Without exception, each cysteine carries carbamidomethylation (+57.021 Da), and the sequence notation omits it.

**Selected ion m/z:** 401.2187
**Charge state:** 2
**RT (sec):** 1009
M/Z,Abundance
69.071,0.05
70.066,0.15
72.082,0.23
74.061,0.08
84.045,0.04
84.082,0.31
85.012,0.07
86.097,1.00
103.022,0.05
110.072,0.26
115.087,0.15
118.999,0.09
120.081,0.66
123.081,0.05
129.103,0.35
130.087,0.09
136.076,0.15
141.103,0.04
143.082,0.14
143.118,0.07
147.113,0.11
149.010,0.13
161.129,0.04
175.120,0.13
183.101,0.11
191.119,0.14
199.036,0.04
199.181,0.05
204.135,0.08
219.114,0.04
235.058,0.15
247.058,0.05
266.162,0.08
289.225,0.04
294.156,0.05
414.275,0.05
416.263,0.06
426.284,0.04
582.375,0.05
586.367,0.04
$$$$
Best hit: INCPIGK
Match confidence: fairly high, 95%
Runners-up: -
PTMs: only the fixed ones
Chemical formula: C34H60N10O10S
Calculated mass: 800.4215 Da
Cleavages seen: 3 of 6
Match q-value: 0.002
Residues whose order the peaks leave open: I1-C3, P4-I5
Assigned peaks:
70.07,immonium P
84.08,immonium K-NH3
86.10,immonium L/I
129.10,y1-H2O
130.09,y1-NH3
147.11,y1
204.14,y2
414.28,y4

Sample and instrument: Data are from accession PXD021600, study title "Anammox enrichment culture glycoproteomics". The study's record names Candidatus Kuenenia stuttgartensis and Candidatus Brocadia sapporoensis. Peptides were generated by digestion with trypsin. Mass spectrometer Q Exactive, fragmentation HCD.